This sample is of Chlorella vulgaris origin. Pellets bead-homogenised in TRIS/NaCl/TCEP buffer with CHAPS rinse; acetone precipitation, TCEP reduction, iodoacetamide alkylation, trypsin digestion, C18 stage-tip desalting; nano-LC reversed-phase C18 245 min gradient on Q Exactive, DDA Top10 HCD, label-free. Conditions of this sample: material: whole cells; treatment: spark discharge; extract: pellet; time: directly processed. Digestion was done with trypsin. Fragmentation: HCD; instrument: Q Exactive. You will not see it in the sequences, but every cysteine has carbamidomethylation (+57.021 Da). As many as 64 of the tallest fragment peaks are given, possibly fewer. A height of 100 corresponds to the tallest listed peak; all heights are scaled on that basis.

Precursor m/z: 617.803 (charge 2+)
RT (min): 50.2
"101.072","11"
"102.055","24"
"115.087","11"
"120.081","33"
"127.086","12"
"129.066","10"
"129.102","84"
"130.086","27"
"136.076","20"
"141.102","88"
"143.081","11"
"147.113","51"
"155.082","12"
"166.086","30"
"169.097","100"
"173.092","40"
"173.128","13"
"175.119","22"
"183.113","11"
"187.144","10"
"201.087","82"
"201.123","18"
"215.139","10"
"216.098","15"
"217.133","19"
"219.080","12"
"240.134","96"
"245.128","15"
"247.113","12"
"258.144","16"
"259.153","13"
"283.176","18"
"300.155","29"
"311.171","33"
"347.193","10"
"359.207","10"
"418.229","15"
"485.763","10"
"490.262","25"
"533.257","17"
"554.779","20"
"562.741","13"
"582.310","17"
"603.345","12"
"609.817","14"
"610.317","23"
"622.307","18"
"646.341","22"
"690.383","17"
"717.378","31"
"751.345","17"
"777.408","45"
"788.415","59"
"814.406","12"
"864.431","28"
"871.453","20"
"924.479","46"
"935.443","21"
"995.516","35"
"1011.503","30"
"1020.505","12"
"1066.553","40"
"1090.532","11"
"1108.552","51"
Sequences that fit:
* AEVM[+15.9949]AALDAAEK	99%
Modifications: oxidation on M4
Chemical formula: C51H87N13O20S
Calculated monoisotopic mass: 1233.5911 Da
Cleavages seen: 9 of 11
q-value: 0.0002
From protein: Uncharacterized protein (D9Q98_001862, A0A9D4TV81)
Protein's organism: Chlorella vulgaris
Measured neutral mass: 1233.591 Da
Fragment assignments: 102.055: immonium E, 129.102: y1-H2O, 130.086: y1-NH3, 147.113: y1, 173.092: a2, 201.087: b2, 258.144: y2-H2O, 300.155: b3, 347.193: y3, 418.229: y4, 533.257: y5, 646.341: y6, 717.378: y7, 788.415: y8, 871.453: y9-CH4SO, 935.443: y9
Another precursor seems to contribute: APAAFSSLGTNAK, charge 2, m/z 617.82; its peaks: 169.097: b2, 240.134: b3, 311.171: b4, 490.262: y5, 603.345: y6, 777.408: y8, 924.479: y9, 995.516: y10, 1066.553: y11